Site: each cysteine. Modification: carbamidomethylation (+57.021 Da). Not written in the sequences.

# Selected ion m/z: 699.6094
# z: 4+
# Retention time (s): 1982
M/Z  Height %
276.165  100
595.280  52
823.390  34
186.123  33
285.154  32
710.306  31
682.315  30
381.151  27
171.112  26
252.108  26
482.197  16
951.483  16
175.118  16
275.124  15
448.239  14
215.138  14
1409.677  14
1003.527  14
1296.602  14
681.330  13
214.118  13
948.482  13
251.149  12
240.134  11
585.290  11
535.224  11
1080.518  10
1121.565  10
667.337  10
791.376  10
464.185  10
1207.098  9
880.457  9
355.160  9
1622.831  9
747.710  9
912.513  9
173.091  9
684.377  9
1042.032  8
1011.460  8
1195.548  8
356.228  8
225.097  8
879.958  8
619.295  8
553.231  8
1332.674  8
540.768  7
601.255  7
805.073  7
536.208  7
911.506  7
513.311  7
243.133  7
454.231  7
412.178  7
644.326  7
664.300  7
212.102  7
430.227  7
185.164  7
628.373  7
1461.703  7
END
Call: GLNVTASASVHHLVLTDEKLDGFDTR
Conf.: 0.99
Modified residues: none; Chemical formula: C121H195N35O41; Calculated monoisotopic mass: 2794.4250 Da; Share of listed intensity explained: 53%; Bond coverage: 14 of 25; Species: Flavobacterium johnsoniae; Neutral mass: 2794.408 Da
Peak labels:
171.112 b(2)
173.091 int TA
175.118 y(1)
186.123 int NV-28
214.118 int NV
215.138 int LT
251.149 int HL
275.124 int HH
276.165 y(2)
285.154 b(3)
540.768 y(9)^2
595.280 y(5)
710.306 y(6)
823.390 y(7)
879.958 y(15)^2
880.457 y(15)^2 iso1
948.482 y(16)^2
951.483 y(8)
1080.518 y(9)
1195.548 y(10)
1296.602 y(11)
1409.677 y(12)

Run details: Sample organism: Flavobacterium johnsoniae UW101. Sample conditions: strain: UW101; material: soluble fraction; extract: SDS-PAGE gel bands, trypsin digest. Digestion enzyme: trypsin. The instrument was Orbitrap Fusion Lumos.